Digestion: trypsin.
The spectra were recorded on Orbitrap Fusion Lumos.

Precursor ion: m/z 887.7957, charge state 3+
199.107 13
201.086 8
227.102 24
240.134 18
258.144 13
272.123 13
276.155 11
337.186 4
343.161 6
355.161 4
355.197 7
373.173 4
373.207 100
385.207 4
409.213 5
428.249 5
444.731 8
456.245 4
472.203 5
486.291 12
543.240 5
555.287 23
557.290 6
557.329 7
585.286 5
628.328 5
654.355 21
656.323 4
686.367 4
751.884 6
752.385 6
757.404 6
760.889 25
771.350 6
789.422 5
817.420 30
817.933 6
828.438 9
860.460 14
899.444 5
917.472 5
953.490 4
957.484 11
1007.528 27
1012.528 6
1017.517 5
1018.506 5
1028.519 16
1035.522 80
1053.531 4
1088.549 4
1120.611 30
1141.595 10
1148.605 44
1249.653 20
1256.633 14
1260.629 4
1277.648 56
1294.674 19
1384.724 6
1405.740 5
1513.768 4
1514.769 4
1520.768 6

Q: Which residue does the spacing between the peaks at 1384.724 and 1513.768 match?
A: Observed 129.044, residue mass 129.043, matched to glutamate (E).

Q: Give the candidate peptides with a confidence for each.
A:
1. RPVSDVYAFIEKDLAEAAEALPEK | 99%

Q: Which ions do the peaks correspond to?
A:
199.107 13 int. PE-28
201.086 8 int. AE
227.102 24 int. PE
240.134 18 ?
258.144 13 y2-18
272.123 13 int. AEA
276.155 11 y2
337.186 4 ?
343.161 6 int. AEAA
355.161 4 int. EKD-18
355.197 7 y3-18
373.173 4 int. EKD
373.207 100 y3
385.207 4 int. LAEA
409.213 5 b7^2+
428.249 5 int. KDLA
444.731 8 b8^2+
456.245 4 ?
472.203 5 ?
486.291 12 y4
543.240 5 ?
555.287 23 b5
557.290 6 ?
557.329 7 y5
585.286 5 ?
628.328 5 ?
654.355 21 b6
656.323 4 ?
686.367 4 y6
751.884 6 b13-18^2+
752.385 6 b13-18^2+ isotope
757.404 6 y7
760.889 25 b13^2+
771.350 6 ?
789.422 5 a7
817.420 30 b7
817.933 6 ?
828.438 9 y8
860.460 14 ?
899.444 5 ?
917.472 5 b16^2+
953.490 4 ?
957.484 11 y9
1007.528 27 a9
1012.528 6 ?
1017.517 5 b9-18
1018.506 5 ?
1028.519 16 y10
1035.522 80 b9
1053.531 4 ?
1088.549 4 b20^2+
1120.611 30 a10
1141.595 10 y11
1148.605 44 b10
1249.653 20 a11
1256.633 14 y12
1260.629 4 b11-17
1277.648 56 b11
1294.674 19 ?
1384.724 6 y13
1405.740 5 b12
1513.768 4 y14
1514.769 4 y14 isotope
1520.768 6 b13

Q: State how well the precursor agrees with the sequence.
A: The expected m/z is 887.7972, making the error -1.7 ppm.

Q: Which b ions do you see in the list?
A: b5, b6, b7, b8, b9, b10, b11, b12, b13, b16 and b20.

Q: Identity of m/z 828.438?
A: m/z: 828.438 | Ion: y8 | Description: the last 8 residues (AAEALPEK), charge 1+

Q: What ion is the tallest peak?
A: At m/z 373.207: y3, corresponding to the last 3 residues (PEK), charge 1+.